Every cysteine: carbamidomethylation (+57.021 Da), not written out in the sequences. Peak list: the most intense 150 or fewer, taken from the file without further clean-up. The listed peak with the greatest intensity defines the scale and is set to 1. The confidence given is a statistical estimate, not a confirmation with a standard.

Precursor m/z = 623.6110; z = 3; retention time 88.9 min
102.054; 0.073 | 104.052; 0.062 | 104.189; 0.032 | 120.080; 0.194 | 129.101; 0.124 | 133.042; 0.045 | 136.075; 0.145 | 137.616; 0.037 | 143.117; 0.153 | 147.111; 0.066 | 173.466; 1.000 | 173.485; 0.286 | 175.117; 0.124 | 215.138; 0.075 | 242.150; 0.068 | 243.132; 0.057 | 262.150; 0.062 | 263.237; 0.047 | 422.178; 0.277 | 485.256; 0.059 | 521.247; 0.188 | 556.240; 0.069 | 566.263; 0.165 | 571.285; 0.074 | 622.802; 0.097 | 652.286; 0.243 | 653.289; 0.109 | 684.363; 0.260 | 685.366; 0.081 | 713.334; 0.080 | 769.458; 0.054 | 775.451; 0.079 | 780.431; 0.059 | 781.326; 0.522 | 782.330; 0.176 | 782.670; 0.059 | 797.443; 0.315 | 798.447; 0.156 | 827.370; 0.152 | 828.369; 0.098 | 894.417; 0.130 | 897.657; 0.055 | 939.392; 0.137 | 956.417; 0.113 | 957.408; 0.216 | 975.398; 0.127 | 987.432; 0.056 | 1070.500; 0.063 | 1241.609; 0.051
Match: GLGTDEECLIEMVCSR (prob. 90%)
Mods: only the fixed ones
Formula: C74H125N21O29S3
Error: -0.1 ppm
Explained intensity: 33%
Bonds covered: 7 of 15
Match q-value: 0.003
Protein match: Annexin (ROHU_034122, A0A498L6W7)
Organism: Labeo rohita
Fragment ions: immonium E (102.054), immonium M (104.052), immonium C(cam) (133.042), a2 (143.117), y1 (175.117), y2 (262.150), y3 (422.178), y4 (521.247), y5 (652.286), y5 isotope (653.289), y6 (781.326), y6 isotope (782.330), y7 (894.417), b9 (975.398)

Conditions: Taxonomy: Labeo rohita. Conditions of this sample: material: intestine tissue; treatment: vehicle (PBS injection); time: 48 hours post infection. Digestion: trypsin. Acquisition: HCD on Orbitrap Fusion.